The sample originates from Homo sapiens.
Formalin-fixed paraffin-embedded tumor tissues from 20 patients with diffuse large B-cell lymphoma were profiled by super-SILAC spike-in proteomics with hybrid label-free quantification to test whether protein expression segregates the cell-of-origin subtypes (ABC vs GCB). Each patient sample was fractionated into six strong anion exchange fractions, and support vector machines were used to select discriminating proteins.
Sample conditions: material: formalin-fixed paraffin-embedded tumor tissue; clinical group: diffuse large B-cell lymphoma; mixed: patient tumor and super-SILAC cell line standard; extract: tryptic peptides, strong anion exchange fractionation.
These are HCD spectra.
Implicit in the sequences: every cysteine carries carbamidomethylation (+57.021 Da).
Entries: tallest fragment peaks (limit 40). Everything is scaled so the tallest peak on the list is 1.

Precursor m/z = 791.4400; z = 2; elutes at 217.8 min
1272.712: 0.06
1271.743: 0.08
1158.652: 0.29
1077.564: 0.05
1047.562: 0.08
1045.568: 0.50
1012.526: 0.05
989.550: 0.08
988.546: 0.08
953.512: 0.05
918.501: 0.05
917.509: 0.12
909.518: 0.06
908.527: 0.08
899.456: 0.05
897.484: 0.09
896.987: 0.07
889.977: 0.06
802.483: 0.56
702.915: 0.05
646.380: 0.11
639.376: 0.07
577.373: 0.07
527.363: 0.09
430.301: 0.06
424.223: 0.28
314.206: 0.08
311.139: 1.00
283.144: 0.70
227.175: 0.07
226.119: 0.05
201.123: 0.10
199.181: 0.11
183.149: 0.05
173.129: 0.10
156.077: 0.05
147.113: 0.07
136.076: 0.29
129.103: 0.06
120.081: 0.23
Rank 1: YFILGADPQFGLIK
Reliability: 99%
Other contenders: nothing close
Modifications: none
Formula: C78H116N16O19
Calculated mass: 1580.8603 Da
Mass error: +3.3 ppm
Share of listed intensity explained: 77%
Organism: Homo sapiens
Peak identities: 120.081 = imm. F | 129.103 = y1-H2O | 136.076 = imm. Y | 147.113 = y1 | 199.181 = internal IL-CO | 226.119 = internal PQ | 227.175 = internal IL | 283.144 = a2 | 311.139 = b2 | 424.223 = b3 | 430.301 = y4 | 577.373 = y5 | 802.483 = y7 | 917.509 = y8 | 988.546 = y9 | 989.550 = y9 isotope | 1045.568 = y10 | 1158.652 = y11 | 1271.743 = y12